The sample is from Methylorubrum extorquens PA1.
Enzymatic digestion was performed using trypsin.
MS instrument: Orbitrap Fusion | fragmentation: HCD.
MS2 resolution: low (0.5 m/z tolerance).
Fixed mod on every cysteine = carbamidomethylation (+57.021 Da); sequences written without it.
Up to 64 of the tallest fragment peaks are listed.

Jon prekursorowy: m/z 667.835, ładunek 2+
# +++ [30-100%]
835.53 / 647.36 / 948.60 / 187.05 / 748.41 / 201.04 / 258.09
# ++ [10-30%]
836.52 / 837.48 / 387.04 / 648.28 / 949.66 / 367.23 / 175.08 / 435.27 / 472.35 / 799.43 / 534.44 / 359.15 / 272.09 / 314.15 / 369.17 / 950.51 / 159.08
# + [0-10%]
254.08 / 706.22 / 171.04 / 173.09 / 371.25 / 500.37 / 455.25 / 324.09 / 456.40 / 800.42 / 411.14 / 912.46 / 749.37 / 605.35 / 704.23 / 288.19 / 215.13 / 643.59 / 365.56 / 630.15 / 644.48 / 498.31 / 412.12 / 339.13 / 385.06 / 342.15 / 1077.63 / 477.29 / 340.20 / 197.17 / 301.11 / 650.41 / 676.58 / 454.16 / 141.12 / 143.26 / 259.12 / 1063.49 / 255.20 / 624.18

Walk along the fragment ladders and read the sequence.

Charge 2+ and m/z 667.835 put the neutral mass of the precursor at 1333.655 Da.

y series, reading in from the C-terminus, initial value water plus a proton (19.018):
y1 175.08: +156.06 = R
y2 288.19: +113.11 = L/I
y3 435.27: +147.08 = F
y5 647.36: +212.09 = a gap consistent with D + P, or L/I + V
y6 748.41: +101.05 = T
y7 835.53: +87.12 = S
y8 948.60: +113.07 = L/I
y9 1077.63: +129.03 = E
The whole peptide (MH+) lies 257.03 above the last y ion, matching a gap consistent with A + W, or C(+57.02) + P, or E + K/Q, or R + T

Reading the b ions from the N-terminus, with a proton (1.007) as the start:
b? 187.05: +186.04 = a gap consistent with W, or A + D, or E + G, or S + V
b? 258.09: +71.04 = A
b? 387.04: +128.95 = E
b? 500.37: +113.33 = L/I

These steps get as far as [186.04 Da]AELST[212.09 Da]FLR, leaving the gaps open. Mass does not tell L from I, so L stands for either.

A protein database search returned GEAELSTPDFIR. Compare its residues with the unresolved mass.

The gap of 186.04 is GE, calculated 186.064.
The gap of 212.09 is PD, calculated 212.080.
Whole peptide: calculated 1333.651 Da, measured 1333.655.

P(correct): 99%
Ions assigned:
* 175.08 = y1
* 288.19 = y2
* 435.27 = y3
* 647.36 = y5
* 748.41 = y6
* 835.53 = y7
* 948.60 = y8
* 1077.63 = y9
* 187.05 = b2
* 258.09 = b3
* 387.04 = b4
* 500.37 = b5
* 369.17 = b4-18
* 159.08 = a2
* 359.15 = a4
* 472.35 = a5
* 648.28 = y5 13C
* 749.37 = y6 13C
* 836.52 = y7 13C
* 949.66 = y8 13C